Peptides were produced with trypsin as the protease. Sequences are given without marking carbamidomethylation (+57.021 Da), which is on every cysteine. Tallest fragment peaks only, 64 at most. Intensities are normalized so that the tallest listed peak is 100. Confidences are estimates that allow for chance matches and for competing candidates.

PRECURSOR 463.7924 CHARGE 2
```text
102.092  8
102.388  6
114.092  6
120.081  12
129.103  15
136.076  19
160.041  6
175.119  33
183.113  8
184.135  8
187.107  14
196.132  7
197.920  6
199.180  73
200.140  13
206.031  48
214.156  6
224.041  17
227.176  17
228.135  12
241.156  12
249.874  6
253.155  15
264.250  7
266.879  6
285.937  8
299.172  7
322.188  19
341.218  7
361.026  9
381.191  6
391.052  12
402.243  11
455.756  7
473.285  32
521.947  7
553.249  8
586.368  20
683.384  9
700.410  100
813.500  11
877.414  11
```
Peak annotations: 175.119 (y(1) +R); 402.243 (y(3) +VQ); 473.285 (y(4) +A); 586.368 (y(5) +L); 700.410 (y(6) +N); 813.500 (y(7) +I); 227.176 (b(2) +LI); 341.218 (b(3) +N); 683.384 (y(6)-NH3); 199.180 (a(2)); 200.140 (int(IN-CO)); 228.135 (int(IN)); 299.172 (int(NLA))
Leading candidate: LINLAVQR
Est. probability: 99%
PTMs: none
Molecular formula: C41H75N13O11
Precursor mass error: -0.7 ppm
Matched intensity: 52%
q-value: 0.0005
Observed mass: 925.570 Da
Order not shown by the fragments: V6-Q7